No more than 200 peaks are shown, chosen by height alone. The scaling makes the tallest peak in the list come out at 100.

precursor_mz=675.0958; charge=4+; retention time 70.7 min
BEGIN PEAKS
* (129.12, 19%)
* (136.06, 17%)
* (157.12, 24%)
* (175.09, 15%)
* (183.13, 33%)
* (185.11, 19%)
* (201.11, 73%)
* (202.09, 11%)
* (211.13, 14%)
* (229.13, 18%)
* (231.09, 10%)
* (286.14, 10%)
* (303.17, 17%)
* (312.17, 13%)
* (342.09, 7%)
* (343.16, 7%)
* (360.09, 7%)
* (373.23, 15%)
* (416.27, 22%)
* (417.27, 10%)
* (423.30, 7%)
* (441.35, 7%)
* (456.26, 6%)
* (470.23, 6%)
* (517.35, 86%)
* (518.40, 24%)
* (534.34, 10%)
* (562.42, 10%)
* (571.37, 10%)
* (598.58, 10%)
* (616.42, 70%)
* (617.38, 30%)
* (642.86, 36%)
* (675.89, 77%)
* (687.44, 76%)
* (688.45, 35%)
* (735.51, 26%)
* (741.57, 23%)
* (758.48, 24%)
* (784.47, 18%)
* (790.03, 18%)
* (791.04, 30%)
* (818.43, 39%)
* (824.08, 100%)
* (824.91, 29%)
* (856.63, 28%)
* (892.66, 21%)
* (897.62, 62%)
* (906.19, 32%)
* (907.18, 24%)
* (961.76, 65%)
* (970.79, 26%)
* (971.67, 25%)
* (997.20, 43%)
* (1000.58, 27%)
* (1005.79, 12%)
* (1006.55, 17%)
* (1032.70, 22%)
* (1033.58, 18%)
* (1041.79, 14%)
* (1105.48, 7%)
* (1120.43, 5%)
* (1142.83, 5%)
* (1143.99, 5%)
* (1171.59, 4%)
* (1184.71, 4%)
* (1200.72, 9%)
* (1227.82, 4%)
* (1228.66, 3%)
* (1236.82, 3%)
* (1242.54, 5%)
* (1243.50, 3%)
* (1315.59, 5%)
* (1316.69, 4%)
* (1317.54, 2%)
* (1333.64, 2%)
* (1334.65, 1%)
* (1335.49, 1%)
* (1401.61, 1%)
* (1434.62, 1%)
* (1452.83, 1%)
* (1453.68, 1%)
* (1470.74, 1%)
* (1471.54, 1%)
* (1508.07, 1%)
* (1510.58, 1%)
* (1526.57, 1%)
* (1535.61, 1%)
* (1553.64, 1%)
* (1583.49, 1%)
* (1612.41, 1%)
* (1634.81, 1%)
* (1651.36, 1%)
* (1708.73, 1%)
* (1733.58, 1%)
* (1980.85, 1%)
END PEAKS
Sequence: EVTEEEAERFIHQVNQAAVTIQR - very strong
PTMs: none | Formula: C115H185N35O40 | Protein match: Centrosomal protein of 131 kDa (Cep131, Q62036) | Taxon: Mus musculus | Order not fixed by the main ion series: E1-V2, E5-I11, Q13-V14
Assignments:
- 824.08: y21 3+
- 517.35: y4
- 687.44: y6
- 201.11: a2
- 616.42: y5
- 961.76: b16-H2O 2+
- 897.62: b15-H2O 2+
- 997.20: b17-H2O 2+
- 688.45: y6 isotope
- 906.19: b15 2+
- 791.04: b13-H2O 2+
- 617.38: y5 isotope
- 1000.58: y9
- 970.79: b16 2+
- 758.48: y7
- 518.40: y4 isotope
- 157.12: y1-H2O
- 416.27: y3
- 1032.70: b18-H2O 2+
- 229.13: b2
- 303.17: y2
- 175.09: y1
- 211.13: b2-H2O
- 1041.79: b18 2+
- 312.17: b3-H2O
- 1005.79: b17 2+
- 286.14: y2-NH3
- 441.35: b4-H2O
- 1315.59: b11-H2O
- 1120.43: y19 2+
- 1184.71: y20 2+
- 1316.69: b11-H2O isotope
- 1227.82: y11
- 1228.66: y11 isotope
- 1333.64: b11
- 1334.65: b11 isotope
- 1471.54: b12 isotope
- 1470.74: b12

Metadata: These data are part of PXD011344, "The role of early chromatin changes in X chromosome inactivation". Taxon: Mus musculus. Sample conditions: strain: TX1072 female embryonic stem cell line or derived clone; material: embryonic stem cell nuclear extract; extract: anti-FLAG immunoprecipitation, on-bead digest. Protease: trypsin. Instrument: Orbitrap Fusion; fragmentation: HCD. The fragment scans are low resolution (about ±0.5 m/z).